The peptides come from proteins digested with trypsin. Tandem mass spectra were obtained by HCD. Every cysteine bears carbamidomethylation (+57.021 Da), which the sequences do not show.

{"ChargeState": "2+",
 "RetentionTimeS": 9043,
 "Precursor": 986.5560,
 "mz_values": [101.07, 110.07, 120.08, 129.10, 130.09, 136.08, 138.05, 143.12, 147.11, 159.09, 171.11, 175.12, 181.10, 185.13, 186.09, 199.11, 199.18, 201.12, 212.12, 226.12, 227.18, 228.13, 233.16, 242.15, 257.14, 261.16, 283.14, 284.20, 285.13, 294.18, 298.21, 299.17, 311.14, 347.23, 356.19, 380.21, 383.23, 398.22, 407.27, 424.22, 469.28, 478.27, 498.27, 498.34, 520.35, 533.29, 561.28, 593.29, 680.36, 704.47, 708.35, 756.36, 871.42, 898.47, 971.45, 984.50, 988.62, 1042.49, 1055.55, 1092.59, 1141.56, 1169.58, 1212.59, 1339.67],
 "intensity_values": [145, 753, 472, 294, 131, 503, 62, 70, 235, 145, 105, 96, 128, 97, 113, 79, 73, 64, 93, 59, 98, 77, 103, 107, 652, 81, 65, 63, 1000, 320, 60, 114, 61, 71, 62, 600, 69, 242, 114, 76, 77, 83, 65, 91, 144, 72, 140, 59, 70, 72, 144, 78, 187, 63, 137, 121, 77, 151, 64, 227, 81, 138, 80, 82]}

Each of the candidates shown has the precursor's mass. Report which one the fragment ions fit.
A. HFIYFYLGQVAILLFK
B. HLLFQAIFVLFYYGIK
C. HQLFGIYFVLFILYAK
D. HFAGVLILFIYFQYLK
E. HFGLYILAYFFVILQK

A, which is HFIYFYLGQVAILLFK.

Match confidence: confident
Interpreted peaks: 285.13 b2; 110.07 imm H; 257.14 a2; 380.21 b3-H2O; 136.08 imm Y; 120.08 imm F; 294.18 y2; 129.10 y1-H2O; 398.22 b3; 147.11 y1; 871.42 b6; 101.07 imm Q; 520.35 y4; 708.35 b5; 561.28 b4; 1169.58 b9; 130.09 y1-NH3; 984.50 b7; 407.27 y3; 299.17 internal-LGQ; 186.09 internal-GQ; 171.11 internal-LG; 233.16 internal-FI-CO; 227.18 internal-IL; 185.13 internal-AI; 1339.67 b11; 261.16 internal-FI; 228.13 internal-QV; 988.62 y9; 424.22 internal-FIY; 199.18 internal-IL-CO; 533.29 a4; 704.47 y6; 143.12 internal-LG-CO; 680.36 a5; 283.14 internal-YF-CO; 284.20 internal-VAI; 356.19 internal-GQVA; 311.14 internal-YF; 298.21 internal-AIL